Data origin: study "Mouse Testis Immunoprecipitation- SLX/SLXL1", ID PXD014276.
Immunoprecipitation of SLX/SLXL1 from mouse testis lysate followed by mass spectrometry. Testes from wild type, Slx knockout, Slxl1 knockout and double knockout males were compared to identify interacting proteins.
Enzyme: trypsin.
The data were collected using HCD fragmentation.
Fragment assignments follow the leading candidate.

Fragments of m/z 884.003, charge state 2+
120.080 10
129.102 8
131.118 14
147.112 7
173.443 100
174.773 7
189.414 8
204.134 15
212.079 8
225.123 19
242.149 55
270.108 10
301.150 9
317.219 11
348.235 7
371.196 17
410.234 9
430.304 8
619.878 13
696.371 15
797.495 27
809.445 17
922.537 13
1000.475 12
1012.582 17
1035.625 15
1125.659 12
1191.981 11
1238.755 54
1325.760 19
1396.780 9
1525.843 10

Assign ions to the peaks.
[(147.11, "y1 +K"), (204.13, "y2 +G"), (317.22, "y3 +I"), (430.30, "y4 +L"), (1238.76, "y12"), (619.88, "y12++"), (1325.76, "y13 +S"), (1525.84, "y15 +EA"), (242.15, "b2 +LQ"), (371.20, "b3 +E"), (129.10, "y1-H2O"), (225.12, "b2-NH3")]

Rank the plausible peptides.
LQEASPGSVQQVLLIGK
Est. probability: 0.99

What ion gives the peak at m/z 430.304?
m/z 430.304, ion y4, the last 4 residues (LIGK), charge 1+.

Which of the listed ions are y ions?
y1, y2, y3, y4, y12, y13 and y15.

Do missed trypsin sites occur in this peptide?
No site was missed.

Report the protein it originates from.
Pleckstrin homology domain containing, family G (with RhoGef domain) member 4 (Plekhg4, A0A1L1SU27), residues 298 to 314 (shared; other genes: 1).